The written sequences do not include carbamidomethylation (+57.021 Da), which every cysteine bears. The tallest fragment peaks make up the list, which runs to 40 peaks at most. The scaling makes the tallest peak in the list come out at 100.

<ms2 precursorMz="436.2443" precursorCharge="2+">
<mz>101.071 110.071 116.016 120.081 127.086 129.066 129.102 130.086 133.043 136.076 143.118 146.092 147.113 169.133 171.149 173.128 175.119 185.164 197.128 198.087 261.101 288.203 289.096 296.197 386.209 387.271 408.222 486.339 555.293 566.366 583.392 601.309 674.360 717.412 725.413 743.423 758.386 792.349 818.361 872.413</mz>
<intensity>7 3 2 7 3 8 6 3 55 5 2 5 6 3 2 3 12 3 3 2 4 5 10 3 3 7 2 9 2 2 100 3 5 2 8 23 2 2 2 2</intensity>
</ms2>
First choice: GACPVVLR
P(correct): 99%
Other contenders: -
Modifications: only the fixed ones | Formula: C37H66N12O10S | Mass error: -0.6 ppm | Intensity explained: 75% | Cleavages seen: 6 of 7 | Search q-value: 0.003
Peak assignments:
ion	m/z
y1+	175.12
y2+	288.20
y3+	387.27
y4+	486.34
y5+	583.39
y6+	743.42
b2+	129.07
b3+	289.10
y5-NH3+	566.37
a2+	101.07
a3+	261.10
int(PV-CO)	169.13
int(PV)	197.13
int(PVV)	296.20
Imm-C(cam)	133.04

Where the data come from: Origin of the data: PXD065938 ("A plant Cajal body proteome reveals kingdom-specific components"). The sample was taken from Nicotiana benthamiana. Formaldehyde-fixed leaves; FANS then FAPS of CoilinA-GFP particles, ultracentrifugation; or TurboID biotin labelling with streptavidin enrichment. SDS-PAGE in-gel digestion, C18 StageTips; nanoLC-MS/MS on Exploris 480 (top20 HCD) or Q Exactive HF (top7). Conditions of this sample: material: leaf nuclear fractions and isolated Cajal bodies; extract: fluorescence-activated sorted nuclei and particles, crosslink reversed; method: label-free, Orbitrap Exploris 480, top20 HCD; pooled peak list. enzyme=trypsin. Processing: isotope clusters collapsed and converted to charge 1; other peaks left as measured.